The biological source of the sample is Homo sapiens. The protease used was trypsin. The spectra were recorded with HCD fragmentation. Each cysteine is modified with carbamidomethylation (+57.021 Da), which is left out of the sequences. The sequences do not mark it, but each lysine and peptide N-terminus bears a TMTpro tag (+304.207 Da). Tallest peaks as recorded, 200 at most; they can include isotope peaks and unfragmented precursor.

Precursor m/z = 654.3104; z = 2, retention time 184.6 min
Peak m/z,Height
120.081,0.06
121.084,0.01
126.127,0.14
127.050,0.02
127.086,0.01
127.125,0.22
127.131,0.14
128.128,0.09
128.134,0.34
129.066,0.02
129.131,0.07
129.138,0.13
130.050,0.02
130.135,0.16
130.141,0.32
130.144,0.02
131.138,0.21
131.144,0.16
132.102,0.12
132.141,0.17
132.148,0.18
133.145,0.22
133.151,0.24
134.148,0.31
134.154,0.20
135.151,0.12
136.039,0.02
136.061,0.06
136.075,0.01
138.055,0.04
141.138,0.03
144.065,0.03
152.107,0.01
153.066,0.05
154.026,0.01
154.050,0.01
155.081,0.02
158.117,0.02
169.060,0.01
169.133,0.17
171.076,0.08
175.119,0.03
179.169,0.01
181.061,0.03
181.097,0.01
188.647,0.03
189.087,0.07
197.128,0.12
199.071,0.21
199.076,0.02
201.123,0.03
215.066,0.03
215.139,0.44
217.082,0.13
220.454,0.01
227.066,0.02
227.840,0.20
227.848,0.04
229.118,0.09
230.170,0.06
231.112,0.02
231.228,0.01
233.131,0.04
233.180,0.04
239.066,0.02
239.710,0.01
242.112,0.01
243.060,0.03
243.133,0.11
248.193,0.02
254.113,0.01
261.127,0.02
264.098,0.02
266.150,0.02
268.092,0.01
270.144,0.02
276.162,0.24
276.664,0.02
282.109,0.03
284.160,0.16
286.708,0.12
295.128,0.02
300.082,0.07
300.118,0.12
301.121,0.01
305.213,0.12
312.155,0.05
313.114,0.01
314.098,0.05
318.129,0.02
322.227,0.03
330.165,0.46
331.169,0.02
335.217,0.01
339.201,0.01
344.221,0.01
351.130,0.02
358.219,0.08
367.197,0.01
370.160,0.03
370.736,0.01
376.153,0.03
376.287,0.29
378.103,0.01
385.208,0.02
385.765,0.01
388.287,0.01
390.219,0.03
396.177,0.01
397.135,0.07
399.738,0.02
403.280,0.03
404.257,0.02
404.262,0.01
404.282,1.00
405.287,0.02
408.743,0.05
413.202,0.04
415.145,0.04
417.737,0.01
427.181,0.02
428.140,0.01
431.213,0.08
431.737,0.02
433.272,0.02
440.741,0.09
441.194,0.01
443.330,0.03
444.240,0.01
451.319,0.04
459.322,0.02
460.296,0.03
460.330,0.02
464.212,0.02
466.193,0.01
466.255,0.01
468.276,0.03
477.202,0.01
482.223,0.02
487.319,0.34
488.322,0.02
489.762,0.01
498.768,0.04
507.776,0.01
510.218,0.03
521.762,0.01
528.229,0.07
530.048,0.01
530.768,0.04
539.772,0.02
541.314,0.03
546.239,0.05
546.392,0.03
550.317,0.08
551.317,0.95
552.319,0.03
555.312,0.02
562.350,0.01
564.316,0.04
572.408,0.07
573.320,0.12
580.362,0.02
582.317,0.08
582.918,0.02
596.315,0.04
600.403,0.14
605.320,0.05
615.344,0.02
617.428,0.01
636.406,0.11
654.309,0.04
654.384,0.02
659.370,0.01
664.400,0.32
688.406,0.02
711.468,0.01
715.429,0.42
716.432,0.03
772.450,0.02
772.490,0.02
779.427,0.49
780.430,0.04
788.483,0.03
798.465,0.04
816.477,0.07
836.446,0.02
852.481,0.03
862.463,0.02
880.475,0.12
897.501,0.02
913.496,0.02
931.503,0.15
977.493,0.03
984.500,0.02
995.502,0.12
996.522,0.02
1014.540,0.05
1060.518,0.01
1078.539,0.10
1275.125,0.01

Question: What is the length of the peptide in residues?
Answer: Residues: 8.

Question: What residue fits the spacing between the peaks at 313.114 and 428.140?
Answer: The two peaks differ by 115.026; this matches aspartate (D), residue mass 115.027.

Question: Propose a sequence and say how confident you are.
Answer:
1. VM(ox)IDTDT(ph)L	almost certain

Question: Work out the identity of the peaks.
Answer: 126.127 [reporter ion]; 127.125 [reporter ion]; 127.131 [reporter ion]; 128.128 [reporter ion]; 128.134 [reporter ion]; 129.131 [reporter ion]; 129.138 [reporter ion]; 130.135 [reporter ion]; 130.141 [reporter ion]; 130.144 [reporter ion]; 131.138 [reporter ion]; 131.144 [reporter ion]; 132.141 [reporter ion]; 132.148 [reporter ion]; 133.145 [reporter ion]; 133.151 [reporter ion]; 134.148 [reporter ion]; 134.154 [reporter ion]; 135.151 [reporter ion]; 189.087 [internal-DT-CO]; 199.071 [internal-DT-H2O]; 201.123 [internal-ID-CO]; 215.139 [y2-H3PO4]; 217.082 [internal-DT]; 229.118 [internal-ID]; 233.131 [internal-M(ox)I-CO]; 261.127 [internal-M(ox)I]; 305.213 [whole tag]; 313.114 [y2]; 330.165 [y3-H3PO4]; 331.169 [y3-H3PO4 iso1]; 376.153 [internal-M(ox)ID]; 376.287 [a1]; 404.282 [b1]; 405.287 [b1 iso1]; 428.140 [y3]; 431.213 [y4-H3PO4]; 477.202 [internal-M(ox)IDT]; 487.319 [b2-CH4SO]; 488.322 [b2-CH4SO iso1]; 546.239 [y5-H3PO4]; 551.317 [b2]; 552.319 [b2 iso1]; 600.403 [b3-CH4SO]; 605.320 [precursor-H3PO4++]; 636.406 [a3]; 654.309 [precursor++]; 664.400 [b3]; 715.429 [b4-CH4SO]; 716.432 [b4-CH4SO iso1]; 779.427 [b4]; 780.430 [b4 iso1]; 816.477 [b5-CH4SO]; 852.481 [a5]; 862.463 [b5-H2O]; 880.475 [b5]; 931.503 [b6-CH4SO]; 977.493 [b6-H2O]; 995.502 [b6]; 1078.539 [b7-H3PO4]

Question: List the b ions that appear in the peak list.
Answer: b1, b2, b3, b4, b5 and b6.

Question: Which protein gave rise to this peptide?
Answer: Isoform 3 of Protein Jade-1 (JADE1, Q6IE81-3), residues 502 to 509.

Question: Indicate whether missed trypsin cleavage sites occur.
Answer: Zero.